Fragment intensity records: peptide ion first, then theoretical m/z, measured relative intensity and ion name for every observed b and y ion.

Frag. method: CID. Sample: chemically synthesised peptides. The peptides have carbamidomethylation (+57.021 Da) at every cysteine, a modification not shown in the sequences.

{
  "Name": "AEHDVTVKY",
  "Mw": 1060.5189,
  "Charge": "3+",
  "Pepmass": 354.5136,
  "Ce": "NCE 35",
  "masses": [510.292, 409.245, 453.173, 255.650, 327.148, 495.748, 276.624, 552.241, 227.090, 431.227, 310.176, 182.081, 440.730, 305.184, 201.087, 338.146, 609.361, 653.289, 752.357, 205.126, 169.577, 376.682],
  "heights": [999, 961, 661, 603, 489, 390, 293, 286, 263, 262, 238, 180, 173, 164, 88, 78, 51, 46, 32, 29, 9, 5],
  "assignment": ["y4", "y3", "b4", "y4²⁺", "b6²⁺", "y8²⁺", "b5²⁺", "b5", "b4²⁺", "y7²⁺", "y2", "y1", "b8²⁺", "y5²⁺", "b2", "b3", "y5", "b6", "b7", "y3²⁺", "b3²⁺", "b7²⁺"]
}

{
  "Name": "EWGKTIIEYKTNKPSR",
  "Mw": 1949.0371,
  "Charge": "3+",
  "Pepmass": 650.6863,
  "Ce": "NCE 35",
  "masses": [497.277, 725.407, 817.965, 702.389, 618.341, 675.359, 601.342, 359.204, 351.698, 602.293, 674.883, 415.746, 789.454, 561.799, 487.299, 624.835, 830.484, 888.470, 957.504, 796.428, 1122.590, 732.380, 993.548, 715.377, 316.129, 479.256, 1120.567, 501.246, 1248.662, 301.174, 301.650, 828.461, 373.151, 911.005, 1235.674, 262.151, 244.153, 358.192, 560.787, 251.126],
  "heights": [999, 986, 719, 419, 321, 177, 172, 171, 135, 133, 131, 78, 75, 75, 69, 69, 67, 67, 58, 53, 50, 32, 30, 26, 18, 16, 13, 13, 12, 12, 12, 11, 10, 9, 7, 7, 6, 3, 2, 2],
  "assignment": ["y8²⁺", "y12²⁺", "y14²⁺", "y6", "y10²⁺", "b11²⁺", "y5", "y3", "y6²⁺", "b5", "y11²⁺", "y7²⁺", "y13²⁺", "y9²⁺", "y4", "b10²⁺", "y7", "b15²⁺", "b8", "b13²⁺", "y9", "b12²⁺", "y8", "b6", "b2", "b8²⁺", "b9", "b4", "b10", "y5²⁺", "b5²⁺", "b7", "b3", "y15²⁺", "y10", "y2", "y4²⁺", "b6²⁺", "b9²⁺", "b4²⁺"]
}

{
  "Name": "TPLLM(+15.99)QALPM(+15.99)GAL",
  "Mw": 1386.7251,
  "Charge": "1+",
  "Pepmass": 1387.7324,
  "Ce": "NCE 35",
  "masses": [884.491, 1256.638, 771.407, 504.249, 1128.579, 963.464, 700.370, 617.333, 1185.601, 1076.548, 816.428, 1189.632, 981.544, 1286.685, 572.311, 407.196, 688.370, 425.276],
  "heights": [999, 403, 155, 117, 84, 46, 46, 44, 40, 33, 30, 19, 16, 10, 9, 8, 8, 5],
  "assignment": ["b8", "b12", "b7", "y5", "b10", "y9", "b6", "y6", "b11", "y10", "y8", "y11", "b9", "y12", "b5", "y4", "y7", "b4"]
}

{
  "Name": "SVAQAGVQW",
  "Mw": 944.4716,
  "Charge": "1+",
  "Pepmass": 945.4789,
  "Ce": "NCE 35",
  "masses": [741.389, 613.330, 759.378, 688.341, 560.283, 457.241, 514.262, 333.156, 386.203, 489.246, 432.224, 858.447],
  "heights": [999, 960, 620, 329, 285, 124, 100, 77, 57, 49, 24, 22],
  "assignment": ["b8", "b7", "y7", "y6", "y5", "b5", "b6", "y2", "b4", "y4", "y3", "y8"]
}

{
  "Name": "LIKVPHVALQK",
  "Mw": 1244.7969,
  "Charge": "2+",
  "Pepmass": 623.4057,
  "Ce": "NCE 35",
  "masses": [792.473, 510.322, 454.339, 891.541, 1019.636, 355.270, 566.864, 459.293, 1099.699, 550.353, 396.740, 558.361, 787.519, 971.640, 688.450, 695.420, 858.556, 227.175, 388.255, 276.199, 446.274, 551.392, 486.324, 275.171, 348.214, 1132.720, 394.263],
  "heights": [999, 432, 431, 236, 108, 72, 53, 48, 45, 44, 43, 38, 37, 31, 27, 22, 20, 19, 18, 15, 14, 11, 9, 7, 5, 2, 1],
  "assignment": ["y7", "y9²⁺", "b4", "y8", "y9", "b3", "y10²⁺", "y4", "b10", "b10²⁺", "y7²⁺", "y5", "b7", "b9", "b6", "y6", "b8", "b2", "y3", "b5²⁺", "y8²⁺", "b5", "b9²⁺", "y2", "y6²⁺", "y10", "b7²⁺"]
}

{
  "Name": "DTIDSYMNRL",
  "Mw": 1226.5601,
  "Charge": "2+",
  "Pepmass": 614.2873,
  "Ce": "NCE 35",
  "masses": [548.740, 898.409, 533.286, 783.382, 506.250, 696.350, 402.246, 532.225, 445.193, 826.329, 695.288, 1011.493, 217.082, 1096.473, 330.166, 288.203, 940.372, 556.774, 392.195],
  "heights": [999, 442, 361, 266, 237, 226, 217, 117, 116, 91, 82, 79, 62, 57, 52, 49, 27, 15, 8],
  "assignment": ["b9²⁺", "y7", "y4", "y6", "y8²⁺", "y5", "y3", "b5", "b4", "b7", "b6", "y8", "b2", "b9", "b3", "y2", "b8", "y9²⁺", "y6²⁺"]
}

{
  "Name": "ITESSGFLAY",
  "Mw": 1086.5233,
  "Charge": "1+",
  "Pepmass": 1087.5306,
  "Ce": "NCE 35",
  "masses": [906.457, 835.420, 722.336, 744.356, 873.399, 657.324, 518.246, 570.292, 575.267, 431.214, 344.182, 974.447, 513.271, 366.202],
  "heights": [999, 484, 214, 67, 55, 46, 41, 41, 27, 20, 17, 12, 12, 5],
  "assignment": ["b9", "b8", "b7", "y7", "y8", "y6", "b5", "y5", "b6", "b4", "b3", "y9", "y4", "y3"]
}